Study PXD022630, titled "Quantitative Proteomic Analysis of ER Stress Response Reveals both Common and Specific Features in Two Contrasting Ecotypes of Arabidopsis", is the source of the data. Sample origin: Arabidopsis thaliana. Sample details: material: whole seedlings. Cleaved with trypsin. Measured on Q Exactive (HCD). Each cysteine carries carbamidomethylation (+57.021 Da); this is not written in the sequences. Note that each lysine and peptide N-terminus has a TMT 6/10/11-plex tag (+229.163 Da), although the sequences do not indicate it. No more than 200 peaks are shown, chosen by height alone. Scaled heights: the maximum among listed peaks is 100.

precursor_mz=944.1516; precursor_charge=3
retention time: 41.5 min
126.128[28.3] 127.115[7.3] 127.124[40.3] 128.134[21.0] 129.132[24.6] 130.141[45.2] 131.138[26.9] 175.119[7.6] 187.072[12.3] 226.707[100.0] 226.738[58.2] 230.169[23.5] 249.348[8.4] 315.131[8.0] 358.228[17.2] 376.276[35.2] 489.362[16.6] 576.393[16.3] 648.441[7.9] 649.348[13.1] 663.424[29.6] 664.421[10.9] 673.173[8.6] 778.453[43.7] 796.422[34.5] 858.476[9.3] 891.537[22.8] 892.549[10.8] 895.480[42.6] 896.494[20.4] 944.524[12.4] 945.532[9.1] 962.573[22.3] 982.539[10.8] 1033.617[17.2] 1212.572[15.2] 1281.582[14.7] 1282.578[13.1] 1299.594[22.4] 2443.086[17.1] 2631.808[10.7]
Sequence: QFSGFVSDDSIGEQAAALDSSLK (prob. 99%)
Mods: only the fixed ones; Calculated mass: 2829.4438 Da; Matched intensity: 71%; Cleavages seen: 14 of 22; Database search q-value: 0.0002; Protein match: (thale cress) hypothetical protein (AXX17_At1g17890, A0A178W6J0); Organism: Arabidopsis thaliana; Residues whose order the peaks leave open: F2-G4, S7-D9, I11-A15
Annotated peaks: reporter 126.128; reporter 127.124; reporter 128.134; reporter 129.132; reporter 130.141; reporter 131.138; int. GE 187.072; cleaved tag 230.169; int. GEQ 315.131; b1 358.228; y1 376.276; y2 489.362; y3 576.393; b4 649.348; y4 663.424; y4 iso1 664.421; y5 778.453; b5 796.422; y6 891.537; y6 iso1 892.549; b6 895.480; b6 iso1 896.494; y7 962.573; y8 1033.617; b9 1212.572; b10-H2O 1281.582; b10-H2O iso1 1282.578; b10 1299.594